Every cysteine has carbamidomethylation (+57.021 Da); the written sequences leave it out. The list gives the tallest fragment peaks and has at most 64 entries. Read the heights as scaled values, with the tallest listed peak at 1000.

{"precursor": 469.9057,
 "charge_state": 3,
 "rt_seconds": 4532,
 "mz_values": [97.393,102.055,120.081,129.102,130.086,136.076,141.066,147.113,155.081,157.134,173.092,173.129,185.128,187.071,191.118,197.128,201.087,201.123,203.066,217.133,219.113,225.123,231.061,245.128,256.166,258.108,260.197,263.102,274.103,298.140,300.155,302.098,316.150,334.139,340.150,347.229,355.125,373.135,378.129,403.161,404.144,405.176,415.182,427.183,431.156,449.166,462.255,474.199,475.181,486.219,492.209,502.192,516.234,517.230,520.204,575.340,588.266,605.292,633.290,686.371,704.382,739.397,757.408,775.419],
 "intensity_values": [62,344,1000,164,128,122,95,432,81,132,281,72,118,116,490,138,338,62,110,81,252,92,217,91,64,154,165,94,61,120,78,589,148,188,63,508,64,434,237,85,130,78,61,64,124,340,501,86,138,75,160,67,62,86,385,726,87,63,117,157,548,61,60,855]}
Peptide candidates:
1) AFDDAIAELDSLK | 0.99
PTMs: none
Chemical formula: C62H98N14O23
Monoisotopic mass: 1406.6929 Da
Cleavages seen: 11 of 12
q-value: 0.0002
Stretches of unproven order: A1-F2
Assigned peaks:
mz,ion
120.081,Imm-F
775.419,y7
575.340,y5
302.098,int DDA
704.382,y6
347.229,y3
462.255,y4
191.118,a2
147.113,y1
520.204,b5
102.055,Imm-E
449.166,b4
201.087,int AE
173.092,int AE-CO
219.113,b2
378.129,int FDD
231.061,int DD
334.139,b3
260.197,y2
129.102,y1-H2O
492.209,a5
686.371,y6-H2O
316.150,int LDS
157.134,int AI-CO
130.086,y1-NH3
431.156,b4-H2O
298.140,int LDS-H2O
185.128,int AI
633.290,b6
187.071,int DA
203.066,int DS
263.102,int FD
300.155,int DAI
173.129,int SL-CO
502.192,b5-H2O
256.166,int AIA
605.292,a6
201.123,int SL
415.182,int DDAI
757.408,y7-H2O

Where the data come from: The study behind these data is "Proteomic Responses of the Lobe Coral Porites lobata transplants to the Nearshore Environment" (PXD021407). Organism: Porites lobata. Conditions of this sample: material: coral fragment; extract: host S9 post-mitochondrial protein fraction, tryptic digest. Proteins were cut into peptides with trypsin. MS instrument: Q Exactive | fragmentation: HCD.